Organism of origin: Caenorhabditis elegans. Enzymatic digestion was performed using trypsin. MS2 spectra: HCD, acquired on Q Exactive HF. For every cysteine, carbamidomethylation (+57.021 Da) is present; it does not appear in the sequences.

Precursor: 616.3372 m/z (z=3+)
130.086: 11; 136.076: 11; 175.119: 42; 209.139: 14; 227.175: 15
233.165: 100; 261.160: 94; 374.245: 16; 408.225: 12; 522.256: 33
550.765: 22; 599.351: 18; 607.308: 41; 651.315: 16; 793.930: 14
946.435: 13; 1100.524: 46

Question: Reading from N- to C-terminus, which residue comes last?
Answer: R, arginine.

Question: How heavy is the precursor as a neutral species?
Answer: Multiplying (m/z − 1.00728) by 3 gives a neutral mass of 1845.990 Da.

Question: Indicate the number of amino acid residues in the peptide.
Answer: It has 16 residues.

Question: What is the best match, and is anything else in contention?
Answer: FIFLLLGPTGHGQQYR
Est. probability: 0.99
Not ruled out: none close

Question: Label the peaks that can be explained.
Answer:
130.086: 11 n/a; 136.076: 11 imm(Y); 175.119: 42 y(1); 209.139: 14 n/a; 227.175: 15 LL internal
233.165: 100 a(2); 261.160: 94 b(2); 374.245: 16 IFL internal; 408.225: 12 b(3); 522.256: 33 y(9)^2
550.765: 22 y(10)^2; 599.351: 18 n/a; 607.308: 41 y(11)^2; 651.315: 16 y(5); 793.930: 14 y(14)^2
946.435: 13 y(8); 1100.524: 46 y(10)

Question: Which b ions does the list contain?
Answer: b2 and b3.